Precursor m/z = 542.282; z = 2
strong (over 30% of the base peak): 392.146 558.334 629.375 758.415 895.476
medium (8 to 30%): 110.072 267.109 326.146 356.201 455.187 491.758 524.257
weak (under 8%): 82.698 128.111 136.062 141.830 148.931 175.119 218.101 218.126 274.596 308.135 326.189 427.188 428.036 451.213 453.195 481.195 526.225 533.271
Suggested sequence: TSHEAPGTKR
Reliability: 99%
PTMs: none
Calculated mass: 1082.5469 Da
Bond coverage: 6 of 9
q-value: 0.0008
From protein: Leucine-rich repeat-containing protein 41 (LRRC41, Q15345)
Neutral mass: 1082.549 Da
Identified fragments:
imm(H)	110.072
y1	175.119
int HE	267.109
b3-H2O	308.135
b3	326.146
b4	455.187
y9^2	491.758
b5	526.225
precursor-H2O^2	533.271
y5	558.334
y6	629.375
y7	758.415
y8	895.476

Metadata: Sample origin: Homo sapiens. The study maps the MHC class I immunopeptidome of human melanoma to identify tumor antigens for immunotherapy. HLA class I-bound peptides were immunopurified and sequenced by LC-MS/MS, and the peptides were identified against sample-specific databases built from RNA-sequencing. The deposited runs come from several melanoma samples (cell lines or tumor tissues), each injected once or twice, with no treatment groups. Sample conditions: extract: MHC class I immunoprecipitated peptides. No protease digestion was performed before the peptides were measured. Data were collected on orbitrap.